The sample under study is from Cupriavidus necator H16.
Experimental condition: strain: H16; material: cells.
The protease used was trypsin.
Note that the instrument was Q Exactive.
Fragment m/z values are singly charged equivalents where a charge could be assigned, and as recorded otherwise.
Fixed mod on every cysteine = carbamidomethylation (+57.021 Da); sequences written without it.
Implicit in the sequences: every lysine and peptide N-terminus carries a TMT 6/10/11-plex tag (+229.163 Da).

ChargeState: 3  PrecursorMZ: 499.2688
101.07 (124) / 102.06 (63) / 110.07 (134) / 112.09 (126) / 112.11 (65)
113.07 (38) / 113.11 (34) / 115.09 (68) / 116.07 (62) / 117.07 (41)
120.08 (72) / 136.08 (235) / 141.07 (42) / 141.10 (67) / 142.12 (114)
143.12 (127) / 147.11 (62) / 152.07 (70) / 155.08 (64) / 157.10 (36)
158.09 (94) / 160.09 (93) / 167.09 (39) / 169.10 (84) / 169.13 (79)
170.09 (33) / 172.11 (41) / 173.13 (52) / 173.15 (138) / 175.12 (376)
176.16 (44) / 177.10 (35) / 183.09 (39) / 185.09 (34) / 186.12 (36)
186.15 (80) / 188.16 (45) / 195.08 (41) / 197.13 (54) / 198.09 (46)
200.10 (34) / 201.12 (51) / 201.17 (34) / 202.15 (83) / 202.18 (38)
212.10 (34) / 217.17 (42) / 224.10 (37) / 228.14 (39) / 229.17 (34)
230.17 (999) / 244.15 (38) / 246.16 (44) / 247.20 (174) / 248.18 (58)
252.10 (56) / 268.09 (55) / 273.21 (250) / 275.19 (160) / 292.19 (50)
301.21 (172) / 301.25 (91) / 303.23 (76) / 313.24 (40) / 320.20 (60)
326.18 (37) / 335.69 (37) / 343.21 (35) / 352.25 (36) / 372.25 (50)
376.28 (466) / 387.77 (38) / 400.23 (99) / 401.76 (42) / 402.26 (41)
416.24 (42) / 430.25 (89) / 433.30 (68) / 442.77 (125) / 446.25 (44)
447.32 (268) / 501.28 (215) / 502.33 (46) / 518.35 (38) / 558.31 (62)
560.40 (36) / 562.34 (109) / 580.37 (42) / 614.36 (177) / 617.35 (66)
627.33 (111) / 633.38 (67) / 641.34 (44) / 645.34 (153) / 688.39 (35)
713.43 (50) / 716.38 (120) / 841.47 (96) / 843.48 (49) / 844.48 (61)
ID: AEAGSAM(ox)ADAK
How sure: 90%
Chemical formula: C56[13C]8H108N14[15N]2O22S
Monoisotopic mass: 1494.7754 Da
Precursor mass error: +6.1 ppm
Cleavages seen: 9 of 10
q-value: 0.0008
From protein: LIPOPROTEIN (H16_A3341, Q0K6G1)
Residues: 79-89
Taxon: Cupriavidus necator
Fragment annotation: 102.06 [Imm-E], 230.17 [tag ion], 273.21 [a1], 301.21 [b1], 376.28 [y1], 402.26 [a2], 430.25 [b2], 447.32 [y2], 558.31 [b4], 562.34 [y3], 617.35 [a5], 627.33 [b5-H2O], 633.38 [y4], 645.34 [b5], 688.39 [a6], 716.38 [b6]